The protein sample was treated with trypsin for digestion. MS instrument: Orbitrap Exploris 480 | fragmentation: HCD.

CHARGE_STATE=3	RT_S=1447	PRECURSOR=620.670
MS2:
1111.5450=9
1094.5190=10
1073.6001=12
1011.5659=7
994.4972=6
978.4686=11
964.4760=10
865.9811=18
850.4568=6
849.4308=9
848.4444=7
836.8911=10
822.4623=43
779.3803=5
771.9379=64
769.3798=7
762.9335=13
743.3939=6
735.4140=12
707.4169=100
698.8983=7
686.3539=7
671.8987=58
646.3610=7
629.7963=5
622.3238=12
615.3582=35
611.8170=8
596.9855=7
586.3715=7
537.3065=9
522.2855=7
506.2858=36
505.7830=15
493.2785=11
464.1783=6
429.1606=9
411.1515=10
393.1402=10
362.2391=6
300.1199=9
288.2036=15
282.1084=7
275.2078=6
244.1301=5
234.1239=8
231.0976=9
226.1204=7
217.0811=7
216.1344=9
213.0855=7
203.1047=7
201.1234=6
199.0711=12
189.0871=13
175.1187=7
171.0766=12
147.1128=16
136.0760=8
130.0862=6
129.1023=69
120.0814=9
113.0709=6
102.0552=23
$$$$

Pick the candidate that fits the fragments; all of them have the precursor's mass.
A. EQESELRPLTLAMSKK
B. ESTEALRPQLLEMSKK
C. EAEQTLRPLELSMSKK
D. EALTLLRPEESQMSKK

Answer: B
Matched b and y ions: 5 for A, 15 for B, 5 for C and 5 for D.

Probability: 99%
Identified fragments: 102.0552 (a1) | 129.1023 (y1-H2O) | 130.0862 (y1-NH3) | 147.1128 (y1) | 189.0871 (a2) | 199.0711 (b2-H2O) | 203.1047 (internal-TE-CO) | 213.0855 (internal-TE-H2O) | 216.1344 (internal-SK) | 217.0811 (b2) | 226.1204 (internal-PQ) | 231.0976 (internal-TE) | 275.2078 (y2) | 300.1199 (b3-H2O) | 362.2391 (y3) | 429.1606 (b4-H2O) | 493.2785 (y4) | 537.3065 (y9 2+) | 615.3582 (y10 2+) | 622.3238 (y5) | 671.8987 (y11 2+) | 698.8983 (y12-NH3 2+) | 707.4169 (y12 2+) | 735.4140 (y6) | 762.9335 (y13-H2O 2+) | 769.3798 (b7-H2O) | 771.9379 (y13 2+) | 822.4623 (y14 2+) | 848.4444 (b15-H2O 2+) | 865.9811 (y15 2+) | 994.4972 (b9-H2O) | 1073.6001 (y9)